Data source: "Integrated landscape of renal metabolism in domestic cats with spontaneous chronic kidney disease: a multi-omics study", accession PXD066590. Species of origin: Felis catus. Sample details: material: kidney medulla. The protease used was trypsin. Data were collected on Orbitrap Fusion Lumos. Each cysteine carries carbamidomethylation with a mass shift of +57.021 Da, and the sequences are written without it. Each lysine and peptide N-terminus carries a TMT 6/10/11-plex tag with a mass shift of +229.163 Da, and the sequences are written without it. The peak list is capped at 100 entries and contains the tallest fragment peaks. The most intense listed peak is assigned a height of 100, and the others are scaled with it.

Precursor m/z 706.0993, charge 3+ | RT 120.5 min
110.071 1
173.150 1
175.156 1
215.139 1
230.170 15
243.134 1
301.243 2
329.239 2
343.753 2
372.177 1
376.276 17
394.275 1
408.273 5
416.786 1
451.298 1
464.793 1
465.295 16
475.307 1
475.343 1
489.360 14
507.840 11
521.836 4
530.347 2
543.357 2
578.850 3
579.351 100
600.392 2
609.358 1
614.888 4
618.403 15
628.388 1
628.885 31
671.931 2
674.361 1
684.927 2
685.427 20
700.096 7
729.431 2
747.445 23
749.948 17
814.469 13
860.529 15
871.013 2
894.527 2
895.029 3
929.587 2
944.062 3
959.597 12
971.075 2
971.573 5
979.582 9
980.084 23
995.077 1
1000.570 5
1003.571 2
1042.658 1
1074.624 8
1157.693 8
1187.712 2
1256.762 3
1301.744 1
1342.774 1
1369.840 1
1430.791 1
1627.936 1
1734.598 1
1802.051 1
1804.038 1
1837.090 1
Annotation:
- y1, 376.28
- y2, 489.36
- y3, 618.40
- y4, 747.45
- y5, 860.53
- y6, 959.60
- y7, 1074.62
- y8, 1187.71
- y9, 1301.74
- y10, 1430.79
- y11++, 894.53
- b1, 329.24
- b2++, 343.75
- b3++, 408.27
- b4, 929.59
- b4++, 465.30
- b5, 1042.66
- b5++, 521.84
- b6, 1157.69
- b6++, 579.35
- b7, 1256.76
- b7++, 628.89
- b8, 1369.84
- b8++, 685.43
- b9++, 749.95
- b10, 1627.94
- b10++, 814.47
- b11++, 871.01
- y3-H2O, 600.39
- y4-H2O, 729.43
- a1, 301.24
- p-H2O+++, 700.10
- LE-CO internal, 215.14
- LE internal, 243.13
- LEE internal, 372.18
- whole tag, 230.17
- y11++ isotope, 895.03
Top candidate: VKENIDVLEELK (almost certain, 99%)
Calculated mass: 2115.2760 Da
Mass error: +0.1 ppm
Matched intensity: 79%
Bonds covered: 11 of 11
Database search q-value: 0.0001
Protein: 4-hydroxyphenylpyruvate dioxygenase (HPD, A0ABI7Z1G3)
Position in protein: 310-321
Residues the ladder does not order: none